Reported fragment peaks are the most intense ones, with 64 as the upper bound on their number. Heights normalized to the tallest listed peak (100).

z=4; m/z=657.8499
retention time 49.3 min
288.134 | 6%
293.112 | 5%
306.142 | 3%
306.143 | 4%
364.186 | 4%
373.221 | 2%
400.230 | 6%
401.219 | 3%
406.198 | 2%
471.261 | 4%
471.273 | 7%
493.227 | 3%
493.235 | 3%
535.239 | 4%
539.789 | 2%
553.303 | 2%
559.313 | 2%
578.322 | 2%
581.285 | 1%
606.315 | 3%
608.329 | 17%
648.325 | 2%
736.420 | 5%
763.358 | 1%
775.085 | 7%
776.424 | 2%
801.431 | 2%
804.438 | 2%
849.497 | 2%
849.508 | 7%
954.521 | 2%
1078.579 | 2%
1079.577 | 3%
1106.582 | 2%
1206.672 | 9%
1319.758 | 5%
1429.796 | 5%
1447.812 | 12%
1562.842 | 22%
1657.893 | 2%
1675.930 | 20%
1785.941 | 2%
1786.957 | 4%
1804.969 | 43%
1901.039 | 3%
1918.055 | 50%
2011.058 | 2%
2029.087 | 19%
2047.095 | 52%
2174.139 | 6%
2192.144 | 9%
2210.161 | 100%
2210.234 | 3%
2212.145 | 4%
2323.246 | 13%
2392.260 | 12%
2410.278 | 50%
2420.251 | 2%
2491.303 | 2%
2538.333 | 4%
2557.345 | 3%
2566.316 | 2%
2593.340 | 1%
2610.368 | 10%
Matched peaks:
400.230 → y(3) +PQR
471.273 → y(4) +A
608.329 → y(5) +H
736.420 → y(6) +K
849.508 → y(7) +L
1078.579 → y(9) +ND
539.789 → y(9)^2+
1206.672 → y(10) +K
1319.758 → y(11) +I
1447.812 → y(12) +Q
1562.842 → y(13) +D
1675.930 → y(14) +L
559.313 → y(14)^3+
1804.969 → y(15) +E
1918.055 → y(16) +L
2047.095 → y(17) +E
2210.161 → y(18) +Y
2323.246 → y(19) +L
775.085 → y(19)^3+
2410.278 → y(20) +S
2557.345 → y(21) +F
306.143 → b(3) +AFS
1429.796 → y(12)-18
1786.957 → y(15)-18
1901.039 → y(16)-17
2029.087 → y(17)-18
2192.144 → y(18)-18
2392.260 → y(20)-18
288.134 → b(3)-18
401.219 → b(4)-18
2212.145 → b(19)-17
293.112 → internal-YE
364.186 → internal-SLY
406.198 → internal-LYE
493.227 → internal-SLYE
535.239 → internal-YELE
Sequence: AFSLYELELDQIKNDLKHAPQR 99%
Formula: C118H186N32O36 | Calculated monoisotopic mass: 2627.3708 Da | Protein: T9SS C-terminal target domain-containing protein (D1632_16740, A0A3M7L8S5) | Residues: 46-67 | Taxon: Chryseobacterium nematophagum | Neutral mass: 2627.370 Da

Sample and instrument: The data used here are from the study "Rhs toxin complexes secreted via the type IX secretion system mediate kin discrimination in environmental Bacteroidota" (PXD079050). Derived from Chryseobacterium nematophagum. Digestion: trypsin. The mass spectrometer was timsTOF HT.